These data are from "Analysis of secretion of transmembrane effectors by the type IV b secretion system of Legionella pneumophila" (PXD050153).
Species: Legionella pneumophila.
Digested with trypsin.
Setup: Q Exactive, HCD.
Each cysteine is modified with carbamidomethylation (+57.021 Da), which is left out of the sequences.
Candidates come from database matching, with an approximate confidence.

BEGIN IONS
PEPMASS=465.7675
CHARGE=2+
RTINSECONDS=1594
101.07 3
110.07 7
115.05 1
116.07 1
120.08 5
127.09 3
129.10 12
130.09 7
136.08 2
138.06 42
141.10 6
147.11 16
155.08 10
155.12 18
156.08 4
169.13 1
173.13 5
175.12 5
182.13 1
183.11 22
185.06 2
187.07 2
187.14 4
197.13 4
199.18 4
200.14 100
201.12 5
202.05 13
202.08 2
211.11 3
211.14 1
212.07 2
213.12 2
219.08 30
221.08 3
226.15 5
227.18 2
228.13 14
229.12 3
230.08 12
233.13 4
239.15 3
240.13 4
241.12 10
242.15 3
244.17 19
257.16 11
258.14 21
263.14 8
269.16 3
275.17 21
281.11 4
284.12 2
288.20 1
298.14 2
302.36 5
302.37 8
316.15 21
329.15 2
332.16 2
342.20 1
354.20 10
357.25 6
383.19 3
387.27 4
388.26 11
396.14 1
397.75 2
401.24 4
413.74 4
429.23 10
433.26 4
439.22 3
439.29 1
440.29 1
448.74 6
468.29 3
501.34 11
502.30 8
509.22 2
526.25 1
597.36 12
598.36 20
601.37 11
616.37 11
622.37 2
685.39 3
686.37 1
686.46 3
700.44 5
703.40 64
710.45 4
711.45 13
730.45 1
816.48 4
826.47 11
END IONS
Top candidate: NLSDLIQK
Match confidence: 99%
Elemental formula: C40H71N11O14; Calculated monoisotopic mass: 929.5182 Da; Error: +2.4 ppm; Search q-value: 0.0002; Neutral mass: 929.520 Da; Order taken from the database: none
Ion assignments:
mz,ion
200.14,a(2)
703.40,y(6)
316.15,LSD internal
258.14,y(2)-NH3
275.17,y(2)
147.11,y(1)
228.13,b(2)
129.10,y(1)-H2O
501.34,y(4)
388.26,y(3)
616.37,y(5)
257.16,y(2)-H2O
429.23,LSDL internal
130.09,y(1)-NH3
816.48,y(7)
211.11,b(2)-NH3
101.07,imm(Q)
685.39,y(6)-H2O
298.14,b(3)-NH3
342.20,DLI internal
526.25,b(5)-NH3
686.37,y(6)-NH3